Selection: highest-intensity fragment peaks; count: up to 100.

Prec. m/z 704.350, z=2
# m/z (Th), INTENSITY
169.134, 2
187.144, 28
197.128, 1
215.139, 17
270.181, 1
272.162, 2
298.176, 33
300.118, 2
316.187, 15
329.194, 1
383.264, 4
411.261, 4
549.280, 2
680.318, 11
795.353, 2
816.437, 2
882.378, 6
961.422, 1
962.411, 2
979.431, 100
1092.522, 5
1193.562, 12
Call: TLTIPSDMGYGPR (high)
Mods: none | Molecular formula: C61H98N16O20S | Theoretical neutral mass: 1406.6864 Da | Cleavages seen: 8 of 12 | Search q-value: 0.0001 | Precursor neutral mass: 1406.685 Da
Assignments: 187.144 = a2 | 197.128 = b2-H2O | 215.139 = b2 | 298.176 = b3-H2O | 300.118 = PSD internal | 316.187 = b3 | 329.194 = y3 | 411.261 = b4-H2O | 549.280 = y5 | 680.318 = y6 | 795.353 = y7 | 882.378 = y8 | 961.422 = y9-H2O | 962.411 = y9-NH3 | 979.431 = y9 | 1092.522 = y10 | 1193.562 = y11

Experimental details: The material is from Verticillium dahliae JR2. Sample conditions: strain: JR2; material: mycelium; medium: potato dextrose medium; time: 72 h growth; extract: GFP-Trap affinity pull-down. Digestion of the proteins employed trypsin. Note that the instrument was Q Exactive HF. The software merged each recognised isotope cluster into one peak at charge 1.